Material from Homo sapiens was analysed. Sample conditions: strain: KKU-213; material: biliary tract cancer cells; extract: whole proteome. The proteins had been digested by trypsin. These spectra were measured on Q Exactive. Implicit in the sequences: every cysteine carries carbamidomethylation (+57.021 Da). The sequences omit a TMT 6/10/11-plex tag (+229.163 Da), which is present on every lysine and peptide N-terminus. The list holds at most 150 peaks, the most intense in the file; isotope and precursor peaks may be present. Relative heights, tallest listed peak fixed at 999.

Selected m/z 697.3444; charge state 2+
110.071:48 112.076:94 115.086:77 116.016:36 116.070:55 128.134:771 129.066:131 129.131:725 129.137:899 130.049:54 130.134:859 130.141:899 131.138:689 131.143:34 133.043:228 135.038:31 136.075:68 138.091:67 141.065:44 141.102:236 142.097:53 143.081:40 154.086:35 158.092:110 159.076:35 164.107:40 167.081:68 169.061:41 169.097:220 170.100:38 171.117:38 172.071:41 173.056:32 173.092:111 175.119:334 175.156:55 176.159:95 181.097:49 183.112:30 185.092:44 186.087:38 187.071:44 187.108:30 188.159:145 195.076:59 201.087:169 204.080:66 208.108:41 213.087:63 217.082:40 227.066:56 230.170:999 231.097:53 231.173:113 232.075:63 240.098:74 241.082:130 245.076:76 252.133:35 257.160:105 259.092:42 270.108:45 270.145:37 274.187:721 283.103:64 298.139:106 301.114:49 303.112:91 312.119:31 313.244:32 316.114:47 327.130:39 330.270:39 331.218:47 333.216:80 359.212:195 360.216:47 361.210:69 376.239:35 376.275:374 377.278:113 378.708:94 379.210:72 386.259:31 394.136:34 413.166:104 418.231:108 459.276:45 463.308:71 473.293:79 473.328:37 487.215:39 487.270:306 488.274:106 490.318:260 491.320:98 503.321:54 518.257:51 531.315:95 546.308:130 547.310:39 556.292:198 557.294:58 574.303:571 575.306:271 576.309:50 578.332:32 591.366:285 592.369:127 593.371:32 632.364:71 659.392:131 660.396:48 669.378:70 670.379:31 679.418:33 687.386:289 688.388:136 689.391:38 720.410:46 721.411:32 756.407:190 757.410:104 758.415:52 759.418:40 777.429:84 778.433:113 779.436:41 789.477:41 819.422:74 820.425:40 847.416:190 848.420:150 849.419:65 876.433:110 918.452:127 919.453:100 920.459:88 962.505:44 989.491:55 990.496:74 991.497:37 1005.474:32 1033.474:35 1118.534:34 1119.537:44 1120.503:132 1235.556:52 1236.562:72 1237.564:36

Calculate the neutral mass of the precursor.
(m/z − 1.00728) × 2 = 1392.674 Da.

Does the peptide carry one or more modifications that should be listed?
No modifications to list.

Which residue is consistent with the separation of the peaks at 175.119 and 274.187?
A gap of 99.068 fits valine (V), residue mass 99.068.

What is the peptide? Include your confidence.
MGLTEDEDVR, probability 99%

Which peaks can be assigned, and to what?
| m/z | ion |
|---|---|
| 230.170 | cleaved tag |
| 129.137 | reporter ion |
| 130.141 | reporter ion |
| 130.134 | reporter ion |
| 128.134 | reporter ion |
| 129.131 | reporter ion |
| 274.187 | y2 |
| 131.138 | reporter ion |
| 175.119 | y1 |
| 1120.503 | b8 |
| 231.173 | cleaved tag M+1 |
| 876.433 | b6 |
| 158.092 | y1-NH3 |
| 418.231 | b2 |
| 257.160 | y2-NH3 |
| 531.315 | b3 |
| 333.216 | a1 |
| 632.364 | b4 |
| 361.210 | b1 |
| 503.321 | a3 |
| 518.257 | y4 |
| 1033.474 | y9 |
| 131.143 | reporter ion |
| 1005.474 | b7 |

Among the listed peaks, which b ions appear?
b1, b2, b3, b4, b6, b7 and b8.

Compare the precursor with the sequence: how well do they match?
The theoretical m/z is 697.3452, which gives an error of -1.1 ppm.

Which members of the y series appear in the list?
y1, y2, y4 and y9.